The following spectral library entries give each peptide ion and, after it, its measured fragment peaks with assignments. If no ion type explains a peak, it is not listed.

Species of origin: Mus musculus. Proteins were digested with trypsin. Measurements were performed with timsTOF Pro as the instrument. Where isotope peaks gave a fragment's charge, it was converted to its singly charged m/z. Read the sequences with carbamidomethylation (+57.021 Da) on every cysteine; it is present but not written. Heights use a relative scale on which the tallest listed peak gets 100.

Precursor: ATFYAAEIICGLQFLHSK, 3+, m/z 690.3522
302.148/44 b3-H2O
353.189/12 y3-H2O
371.200/23 y3
371.704/32 y6-NH3++
554.259/36 b5
754.348/22 b7
793.911/16 y14++
867.418/22 b8
872.499/22 y7
875.451/46 y15++
929.535/68 y8
1089.551/100 y9
1202.646/73 y10
Probability: 0.99